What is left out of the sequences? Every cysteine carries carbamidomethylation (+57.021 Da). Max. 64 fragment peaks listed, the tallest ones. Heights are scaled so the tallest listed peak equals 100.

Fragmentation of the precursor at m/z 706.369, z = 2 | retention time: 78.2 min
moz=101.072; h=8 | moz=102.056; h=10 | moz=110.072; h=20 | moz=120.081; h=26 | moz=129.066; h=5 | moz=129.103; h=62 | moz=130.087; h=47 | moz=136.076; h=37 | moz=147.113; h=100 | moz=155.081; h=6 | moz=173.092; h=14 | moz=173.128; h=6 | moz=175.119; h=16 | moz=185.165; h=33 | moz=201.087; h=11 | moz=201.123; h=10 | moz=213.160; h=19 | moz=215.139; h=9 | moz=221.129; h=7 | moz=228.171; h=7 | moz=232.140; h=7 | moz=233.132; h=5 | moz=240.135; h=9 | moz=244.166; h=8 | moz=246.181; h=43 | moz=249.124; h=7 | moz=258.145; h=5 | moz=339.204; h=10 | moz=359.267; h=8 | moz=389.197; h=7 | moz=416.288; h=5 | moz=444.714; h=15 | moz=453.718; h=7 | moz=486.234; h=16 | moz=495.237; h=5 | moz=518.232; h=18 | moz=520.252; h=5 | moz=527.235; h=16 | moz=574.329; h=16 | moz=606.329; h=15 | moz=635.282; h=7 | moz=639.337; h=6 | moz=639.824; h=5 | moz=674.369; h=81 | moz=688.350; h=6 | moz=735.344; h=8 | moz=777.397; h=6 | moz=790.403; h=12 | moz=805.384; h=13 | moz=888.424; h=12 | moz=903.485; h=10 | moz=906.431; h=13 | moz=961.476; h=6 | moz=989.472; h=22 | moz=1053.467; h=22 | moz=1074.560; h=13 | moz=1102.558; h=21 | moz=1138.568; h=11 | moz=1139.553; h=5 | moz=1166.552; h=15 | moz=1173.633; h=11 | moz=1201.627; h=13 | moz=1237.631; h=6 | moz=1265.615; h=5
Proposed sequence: AEYRDGLTM(+15.99)LVK (confidence 99%)
Modified residues: oxidation on M9 | Chemical formula: C61H102N16O20S | Calculated monoisotopic mass: 1410.7177 Da | Share of listed intensity explained: 71% | Cleavages seen: 8 of 11 | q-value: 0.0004 | Protein match: Annexin (nex-3, Q27473) | Organism: Caenorhabditis elegans
Ions assigned: 102.056: imm. E, 129.103: y1-H2O, 130.087: y1-NH3, 136.076: imm. Y, 147.113: y1, 173.092: a2, 185.165: int LV-CO, 201.087: b2, 213.160: int LV, 215.139: int LT, 228.171: y2-H2O, 246.181: y2, 359.267: y3, 444.714: b8-H2O^2+, 453.718: b8^2+, 518.232: b9-H2O^2+, 520.252: b4, 527.235: b9^2+, 574.329: y10-CH4SO^2+, 606.329: y10^2+, 635.282: b5, 674.369: p-CH4SO^2+, 805.384: b7, 888.424: b8-H2O, 906.431: b8, 989.472: b9-CH4SO, 1053.467: b9, 1102.558: b10-CH4SO, 1166.552: b10, 1201.627: b11-CH4SO, 1237.631: a11, 1265.615: b11

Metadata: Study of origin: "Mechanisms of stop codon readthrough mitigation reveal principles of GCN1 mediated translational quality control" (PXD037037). The study's record names Caenorhabditis elegans and Homo sapiens. Proteins were proteolysed with trypsin. Fragmentation was carried out by HCD, with Q Exactive HF as the instrument.